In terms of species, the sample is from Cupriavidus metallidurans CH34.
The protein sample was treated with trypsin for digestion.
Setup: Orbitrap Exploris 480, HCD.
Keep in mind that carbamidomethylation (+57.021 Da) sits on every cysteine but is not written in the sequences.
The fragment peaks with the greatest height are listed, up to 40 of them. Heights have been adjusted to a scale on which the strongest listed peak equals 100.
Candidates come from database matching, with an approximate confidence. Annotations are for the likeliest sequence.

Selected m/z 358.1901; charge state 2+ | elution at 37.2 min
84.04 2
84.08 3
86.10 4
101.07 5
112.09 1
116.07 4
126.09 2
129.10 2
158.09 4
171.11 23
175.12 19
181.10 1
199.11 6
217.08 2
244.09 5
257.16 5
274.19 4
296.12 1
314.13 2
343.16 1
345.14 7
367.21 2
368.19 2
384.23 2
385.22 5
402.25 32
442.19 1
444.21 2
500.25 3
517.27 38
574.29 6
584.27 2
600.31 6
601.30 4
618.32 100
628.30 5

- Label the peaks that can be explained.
  175.12 = y1 +R; 274.19 = y2 +V; 402.25 = y4 +AG; 517.27 = y5 +D; 618.32 = y6 +T; 199.11 = b2 +PT; 314.13 = b3 +D; 442.19 = b5 +AG; 158.09 = y1-NH3; 257.16 = y2-NH3; 384.23 = y4-H2O; 385.22 = y4-NH3; 500.25 = y5-NH3; 600.31 = y6-H2O; 601.30 = y6-NH3; 181.10 = b2-H2O; 296.12 = b3-H2O; 171.11 = a2; 217.08 = int(TD); 244.09 = int(DAG); 343.16 = int(DAGV); 345.14 = int(TDAG); 112.09 = immonium R-NH3

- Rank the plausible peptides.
  PTDAGVR
Estimated confidence: 0.99

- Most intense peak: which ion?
  The m/z 618.32 peak is y6, meaning the last 6 residues (TDAGVR), charge 1+.

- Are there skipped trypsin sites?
  Missed cleavages: none.

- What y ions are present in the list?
  y1, y2, y4, y5 and y6.